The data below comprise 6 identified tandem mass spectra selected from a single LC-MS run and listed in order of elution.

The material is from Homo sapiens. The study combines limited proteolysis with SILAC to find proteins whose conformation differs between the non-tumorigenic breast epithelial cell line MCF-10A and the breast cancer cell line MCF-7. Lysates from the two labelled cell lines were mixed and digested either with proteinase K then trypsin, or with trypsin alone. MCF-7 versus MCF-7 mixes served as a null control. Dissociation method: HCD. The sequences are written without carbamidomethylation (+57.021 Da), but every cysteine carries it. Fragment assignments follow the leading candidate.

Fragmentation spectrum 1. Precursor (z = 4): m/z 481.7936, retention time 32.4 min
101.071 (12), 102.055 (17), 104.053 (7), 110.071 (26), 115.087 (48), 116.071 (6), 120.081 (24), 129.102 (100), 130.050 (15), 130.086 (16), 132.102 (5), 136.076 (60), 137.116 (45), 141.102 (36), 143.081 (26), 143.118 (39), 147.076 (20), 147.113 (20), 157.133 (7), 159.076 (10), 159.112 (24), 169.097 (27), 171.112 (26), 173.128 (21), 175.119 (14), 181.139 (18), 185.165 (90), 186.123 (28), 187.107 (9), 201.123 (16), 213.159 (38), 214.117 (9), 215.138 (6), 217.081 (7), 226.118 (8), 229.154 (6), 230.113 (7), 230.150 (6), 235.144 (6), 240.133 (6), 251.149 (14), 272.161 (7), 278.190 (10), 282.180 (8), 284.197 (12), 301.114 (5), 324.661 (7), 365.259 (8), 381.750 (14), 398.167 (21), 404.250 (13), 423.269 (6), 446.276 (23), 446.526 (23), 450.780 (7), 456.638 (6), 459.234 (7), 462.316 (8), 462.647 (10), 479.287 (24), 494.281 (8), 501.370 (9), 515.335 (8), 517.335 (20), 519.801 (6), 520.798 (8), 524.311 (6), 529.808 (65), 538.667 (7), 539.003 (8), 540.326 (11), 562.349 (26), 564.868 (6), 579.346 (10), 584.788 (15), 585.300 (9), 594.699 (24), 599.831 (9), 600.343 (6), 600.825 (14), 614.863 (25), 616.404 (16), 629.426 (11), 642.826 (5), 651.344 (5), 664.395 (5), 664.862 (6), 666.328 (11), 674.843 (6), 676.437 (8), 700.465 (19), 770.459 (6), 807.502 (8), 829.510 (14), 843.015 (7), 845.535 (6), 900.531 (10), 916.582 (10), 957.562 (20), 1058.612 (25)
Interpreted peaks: 147.113 [y1]; 404.250 [y4]; 517.335 [y5]; 616.404 [y6]; 845.535 [y8]; 423.269 [y8^2]; 916.582 [y9]; 515.335 [y10^2]; 564.868 [y11^2]; 462.316 [y13^3]; 807.502 [y16^2]; 538.667 [y16^3]; 843.015 [y17^2]; 562.349 [y17^3]; 594.699 [y18^3]; 446.276 [y18^4]; 143.081 [b2]; 240.133 [b3]; 129.102 [y1-H2O]; 130.086 [y1-NH3]; 229.154 [y2-NH3]; 115.087 [a2]; 446.526 [y18^4 M+1]; 462.647 [y13^3 M+1]; 539.003 [y16^3 M+1]
What it could be:
1. AAPAGGDKKVIATKVLGTVK (prob. 99%)

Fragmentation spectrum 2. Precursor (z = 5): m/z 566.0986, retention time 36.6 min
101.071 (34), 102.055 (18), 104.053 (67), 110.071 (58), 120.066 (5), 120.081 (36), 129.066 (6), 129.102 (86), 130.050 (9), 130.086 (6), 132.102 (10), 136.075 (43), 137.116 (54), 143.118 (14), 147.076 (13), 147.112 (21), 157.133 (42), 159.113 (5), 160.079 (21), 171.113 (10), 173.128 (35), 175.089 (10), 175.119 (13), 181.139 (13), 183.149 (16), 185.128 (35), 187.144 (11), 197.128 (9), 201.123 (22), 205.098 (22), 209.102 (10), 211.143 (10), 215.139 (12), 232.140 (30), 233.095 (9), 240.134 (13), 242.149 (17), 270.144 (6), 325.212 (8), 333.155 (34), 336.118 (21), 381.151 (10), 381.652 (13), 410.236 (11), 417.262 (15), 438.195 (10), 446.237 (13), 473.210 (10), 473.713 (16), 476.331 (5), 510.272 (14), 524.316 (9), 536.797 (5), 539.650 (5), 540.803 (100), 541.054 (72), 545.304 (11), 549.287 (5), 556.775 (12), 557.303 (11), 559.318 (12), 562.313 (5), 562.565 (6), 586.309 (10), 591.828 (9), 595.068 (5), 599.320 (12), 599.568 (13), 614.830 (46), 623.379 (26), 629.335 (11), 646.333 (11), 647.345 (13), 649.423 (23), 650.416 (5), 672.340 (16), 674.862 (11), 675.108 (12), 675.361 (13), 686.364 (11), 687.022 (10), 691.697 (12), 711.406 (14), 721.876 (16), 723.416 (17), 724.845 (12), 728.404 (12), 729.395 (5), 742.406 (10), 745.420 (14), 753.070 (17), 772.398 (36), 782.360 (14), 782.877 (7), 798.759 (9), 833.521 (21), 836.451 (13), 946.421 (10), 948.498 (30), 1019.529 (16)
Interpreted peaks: 175.119 [y1]; 232.140 [y2]; 614.830 [y11^2]; 672.340 [y12^2]; 721.876 [y13^2]; 772.398 [y14^2]; 836.451 [y15^2]; 691.697 [y19^3]; 729.395 [y20^3]; 753.070 [y21^3]; 798.759 [y22^3]; 233.095 [b2]; 742.406 [b14^2]; 205.098 [a2]; 101.071 [Q immonium]; 104.053 [M immonium]; 110.071 [H immonium]
What it could be:
1. MTTVHAITATQKTVDGPSGKLWRDGR (prob. 99%)

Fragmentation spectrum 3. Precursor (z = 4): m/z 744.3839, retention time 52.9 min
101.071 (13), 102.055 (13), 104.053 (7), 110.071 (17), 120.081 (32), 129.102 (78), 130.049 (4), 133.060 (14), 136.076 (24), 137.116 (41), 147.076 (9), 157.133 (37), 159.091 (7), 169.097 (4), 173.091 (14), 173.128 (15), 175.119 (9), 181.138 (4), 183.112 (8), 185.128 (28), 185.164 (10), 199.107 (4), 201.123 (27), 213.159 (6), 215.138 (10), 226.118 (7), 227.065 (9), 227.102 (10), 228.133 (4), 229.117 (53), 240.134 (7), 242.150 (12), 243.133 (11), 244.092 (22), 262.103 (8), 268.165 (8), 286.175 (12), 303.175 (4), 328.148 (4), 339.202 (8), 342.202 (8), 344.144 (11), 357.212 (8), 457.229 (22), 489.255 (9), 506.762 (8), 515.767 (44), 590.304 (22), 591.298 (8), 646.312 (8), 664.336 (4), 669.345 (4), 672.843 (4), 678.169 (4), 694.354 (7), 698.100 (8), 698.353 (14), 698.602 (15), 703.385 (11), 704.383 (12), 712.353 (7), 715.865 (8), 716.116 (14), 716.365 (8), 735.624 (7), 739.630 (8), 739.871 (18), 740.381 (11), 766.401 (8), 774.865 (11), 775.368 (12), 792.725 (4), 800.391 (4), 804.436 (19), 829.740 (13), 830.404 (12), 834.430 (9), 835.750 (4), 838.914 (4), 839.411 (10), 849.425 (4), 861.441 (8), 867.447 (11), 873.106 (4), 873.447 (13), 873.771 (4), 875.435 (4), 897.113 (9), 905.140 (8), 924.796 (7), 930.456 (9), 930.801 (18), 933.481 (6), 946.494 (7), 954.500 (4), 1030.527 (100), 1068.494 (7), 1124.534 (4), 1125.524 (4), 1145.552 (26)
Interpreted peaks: 133.060 [y1]; 262.103 [y2]; 646.312 [y11^2]; 774.865 [y14^2]; 838.914 [y15^2]; 1124.534 [y20^2]; 792.725 [y21^3]; 873.106 [y23^3]; 672.843 [y24^4]; 698.100 [y25^4]; 715.865 [y26^4]; 185.128 [b2]; 286.175 [b3]; 357.212 [b4]; 244.092 [y2-H2O]; 457.229 [y4-NH3]; 716.365 [y6-NH3]; 1145.552 [y10-NH3]; 830.404 [y15-NH3^2]; 268.165 [b3-H2O]; 339.202 [b4-H2O]; 157.133 [a2]; 739.630 [prec-H2O^4]; 739.871 [prec-NH3^4]; 342.202 [internal VIE]; 101.071 [Q immonium]; 102.055 [E immonium]; 104.053 [M immonium]; 698.353 [y25^4 M+1]; 698.602 [y25^4 M+2]; 716.116 [y26^4 M+1]; 775.368 [y14^2 M+1]; 839.411 [y15^2 M+1]; 873.447 [y23^3 M+1]
What it could be:
1. LATALQKLEEAEKAADESERGMKVIEN selected as M+1 (prob. 85%)
2. another sequence or form (prob. 15%)

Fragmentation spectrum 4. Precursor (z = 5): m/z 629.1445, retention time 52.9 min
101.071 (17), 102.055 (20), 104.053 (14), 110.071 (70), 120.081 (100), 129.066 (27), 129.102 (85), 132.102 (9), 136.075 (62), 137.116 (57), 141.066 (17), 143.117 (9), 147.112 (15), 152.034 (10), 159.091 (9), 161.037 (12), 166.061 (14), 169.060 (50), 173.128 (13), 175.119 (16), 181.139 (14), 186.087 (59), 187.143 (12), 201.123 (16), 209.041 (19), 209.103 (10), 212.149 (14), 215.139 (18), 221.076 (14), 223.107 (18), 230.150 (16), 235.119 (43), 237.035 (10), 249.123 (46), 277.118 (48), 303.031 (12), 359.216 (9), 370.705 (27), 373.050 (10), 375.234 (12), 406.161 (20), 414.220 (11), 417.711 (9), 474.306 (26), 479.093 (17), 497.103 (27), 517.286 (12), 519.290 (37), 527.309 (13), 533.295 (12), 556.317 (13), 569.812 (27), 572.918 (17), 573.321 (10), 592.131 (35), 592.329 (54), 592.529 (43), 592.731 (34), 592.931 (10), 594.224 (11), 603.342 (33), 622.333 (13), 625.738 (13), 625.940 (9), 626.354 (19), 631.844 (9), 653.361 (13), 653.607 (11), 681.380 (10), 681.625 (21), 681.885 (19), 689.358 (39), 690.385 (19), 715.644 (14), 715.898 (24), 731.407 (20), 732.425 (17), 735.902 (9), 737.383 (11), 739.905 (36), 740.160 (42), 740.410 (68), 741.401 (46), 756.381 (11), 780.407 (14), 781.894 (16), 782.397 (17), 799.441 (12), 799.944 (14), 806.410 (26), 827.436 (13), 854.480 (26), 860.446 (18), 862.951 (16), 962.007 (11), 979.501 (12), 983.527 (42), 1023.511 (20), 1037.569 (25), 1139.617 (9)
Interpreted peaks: 175.119 [y1]; 375.234 [y3]; 474.306 [y4]; 603.342 [y5]; 740.410 [y6]; 370.705 [y6^2]; 827.436 [y7]; 414.220 [y7^2]; 1037.569 [y9]; 519.290 [y9^2]; 569.812 [y10^2]; 626.354 [y11^2]; 527.309 [y14^3]; 592.131 [y26^5]; 186.087 [b2]; 781.894 [b14^2]; 681.885 [y12-NH3^2]; 169.060 [b2-NH3]; 625.738 [prec-NH3^5]; 101.071 [Q immonium]; 102.055 [E immonium]; 110.071 [H immonium]; 592.329 [y26^5 M+1]; 592.529 [y26^5 M+2]; 592.731 [y26^5 M+3]; 625.940 [prec-NH3^5 M+1]; 782.397 [b14^2 M+1]
What it could be:
1. GQPHLSRQDLTTLDVTKLTPLSHEVISR (prob. 90%)

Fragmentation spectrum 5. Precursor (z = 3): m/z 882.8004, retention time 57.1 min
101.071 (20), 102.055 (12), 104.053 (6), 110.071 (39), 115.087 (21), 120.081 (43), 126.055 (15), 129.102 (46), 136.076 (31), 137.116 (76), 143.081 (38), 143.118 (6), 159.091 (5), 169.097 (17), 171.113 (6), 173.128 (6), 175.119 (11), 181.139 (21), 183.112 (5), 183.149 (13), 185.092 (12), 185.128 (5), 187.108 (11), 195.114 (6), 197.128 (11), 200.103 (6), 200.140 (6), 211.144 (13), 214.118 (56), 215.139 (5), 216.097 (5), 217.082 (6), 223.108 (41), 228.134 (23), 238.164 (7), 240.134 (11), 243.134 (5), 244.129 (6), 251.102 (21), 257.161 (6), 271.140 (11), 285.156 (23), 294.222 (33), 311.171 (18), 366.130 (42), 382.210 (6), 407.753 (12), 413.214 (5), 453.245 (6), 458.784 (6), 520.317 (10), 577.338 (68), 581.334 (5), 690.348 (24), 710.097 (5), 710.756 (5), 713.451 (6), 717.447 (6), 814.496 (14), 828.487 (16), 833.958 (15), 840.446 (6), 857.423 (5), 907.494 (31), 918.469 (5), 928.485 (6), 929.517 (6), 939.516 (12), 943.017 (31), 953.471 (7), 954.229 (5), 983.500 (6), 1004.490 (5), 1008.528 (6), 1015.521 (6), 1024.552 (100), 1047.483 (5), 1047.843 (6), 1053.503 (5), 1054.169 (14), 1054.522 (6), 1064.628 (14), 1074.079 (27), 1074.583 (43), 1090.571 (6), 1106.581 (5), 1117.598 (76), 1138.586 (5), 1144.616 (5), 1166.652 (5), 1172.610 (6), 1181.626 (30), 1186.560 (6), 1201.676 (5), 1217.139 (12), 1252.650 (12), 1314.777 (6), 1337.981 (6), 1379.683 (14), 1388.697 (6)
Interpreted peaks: 175.119 [y1]; 828.487 [y8]; 833.958 [y17^2]; 907.494 [y18^2]; 943.017 [y19^2]; 1024.552 [y20^2]; 1074.079 [y21^2]; 1117.598 [y22^2]; 1181.626 [y23^2]; 1217.139 [y24^2]; 1252.650 [y25^2]; 143.081 [b2]; 214.118 [b3]; 285.156 [b4]; 413.214 [b5]; 939.516 [y9-H2O]; 1172.610 [y23-H2O^2]; 115.087 [a2]; 257.161 [a4]; 271.140 [internal AAQ]; 101.071 [Q immonium]; 102.055 [E immonium]; 120.081 [F immonium]; 136.076 [Y immonium]; 1074.583 [y21^2 M+1]
What it could be:
1. AAAAQSVYAFSARPLAGGEPVSLGSLR (prob. 90%)

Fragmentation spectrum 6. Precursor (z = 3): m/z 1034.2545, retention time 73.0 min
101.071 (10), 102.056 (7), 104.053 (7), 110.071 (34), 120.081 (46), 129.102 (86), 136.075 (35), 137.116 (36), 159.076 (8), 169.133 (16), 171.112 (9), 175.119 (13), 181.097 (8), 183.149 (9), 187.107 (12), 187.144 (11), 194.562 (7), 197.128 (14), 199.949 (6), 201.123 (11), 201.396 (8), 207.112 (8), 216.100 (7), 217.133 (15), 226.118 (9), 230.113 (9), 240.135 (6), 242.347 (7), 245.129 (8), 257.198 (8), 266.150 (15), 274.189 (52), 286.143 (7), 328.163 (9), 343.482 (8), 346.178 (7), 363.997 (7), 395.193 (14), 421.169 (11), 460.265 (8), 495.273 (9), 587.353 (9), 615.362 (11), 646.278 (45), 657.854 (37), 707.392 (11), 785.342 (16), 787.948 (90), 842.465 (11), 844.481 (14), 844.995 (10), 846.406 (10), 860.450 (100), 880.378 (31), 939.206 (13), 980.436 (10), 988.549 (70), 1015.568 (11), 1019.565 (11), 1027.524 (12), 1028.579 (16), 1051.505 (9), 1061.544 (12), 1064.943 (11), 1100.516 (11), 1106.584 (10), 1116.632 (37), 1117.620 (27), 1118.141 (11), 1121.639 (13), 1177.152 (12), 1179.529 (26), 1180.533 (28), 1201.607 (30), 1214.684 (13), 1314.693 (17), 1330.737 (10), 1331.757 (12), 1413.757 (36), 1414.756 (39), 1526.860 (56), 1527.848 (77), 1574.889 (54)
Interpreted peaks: 175.119 [y1]; 274.189 [y2]; 860.450 [y8]; 988.549 [y9]; 1116.632 [y10]; 615.362 [y11^2]; 1574.889 [y14]; 787.948 [y14^2]; 844.481 [y15^2]; 939.206 [y25^3]; 171.112 [b2]; 286.143 [b3]; 842.465 [b8]; 1201.607 [b11]; 1314.693 [b12]; 657.854 [b12^2]; 1413.757 [b13]; 707.392 [b13^2]; 1526.860 [b14]; 1121.639 [y20-NH3^2]; 1028.579 [prec-NH3^3]; 159.076 [internal TG]; 201.123 [internal VT]; 217.133 [internal PF-CO]; 245.129 [internal PF]; 257.198 [internal KK]; 328.163 [internal PFT-H2O]; 346.178 [internal PFT]; 587.353 [internal PFTIK]; 102.056 [E immonium]; 120.081 [F immonium]; 1414.756 [b13 M+1]
What it could be:
1. GLDVTSLRPFDLVIPFTIKKGEITGEVR (prob. 90%)